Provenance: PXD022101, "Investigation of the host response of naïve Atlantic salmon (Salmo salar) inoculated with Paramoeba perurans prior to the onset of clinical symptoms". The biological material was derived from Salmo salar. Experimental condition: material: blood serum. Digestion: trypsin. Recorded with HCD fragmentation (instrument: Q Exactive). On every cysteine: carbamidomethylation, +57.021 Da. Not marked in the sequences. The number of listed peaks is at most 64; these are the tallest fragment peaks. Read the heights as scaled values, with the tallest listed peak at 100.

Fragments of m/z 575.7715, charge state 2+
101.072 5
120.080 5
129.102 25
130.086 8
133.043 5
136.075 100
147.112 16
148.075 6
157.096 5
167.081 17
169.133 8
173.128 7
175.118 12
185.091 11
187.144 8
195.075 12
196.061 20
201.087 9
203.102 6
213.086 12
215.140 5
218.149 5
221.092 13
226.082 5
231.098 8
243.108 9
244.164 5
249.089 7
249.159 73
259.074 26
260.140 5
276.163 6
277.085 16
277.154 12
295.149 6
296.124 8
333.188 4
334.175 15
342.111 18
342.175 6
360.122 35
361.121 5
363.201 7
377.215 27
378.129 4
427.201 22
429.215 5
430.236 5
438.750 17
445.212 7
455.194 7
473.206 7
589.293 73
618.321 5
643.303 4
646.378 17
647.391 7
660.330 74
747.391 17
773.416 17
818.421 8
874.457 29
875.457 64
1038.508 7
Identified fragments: 175.12 y1, 213.09 b2-64, 249.09 a2, 259.07 b2-18, 276.16 y2, 277.09 b2, 295.15 y5^2, 360.12 b3-18, 377.22 y3, 378.13 b3, 429.22 y8-17^2, 473.21 b4-18, 589.29 y5, 643.30 y6-17, 660.33 y6, 773.42 y7, 874.46 y8
First choice: EM(+15.99)TIAPDTTR
Assignment confidence: 99%
Formula: C46H79N13O19S
Mass error: -4.5 ppm
Matched intensity: 35%
Bond coverage: 7 of 9
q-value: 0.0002
Residues the ladder does not order: E1-M2, P6-D7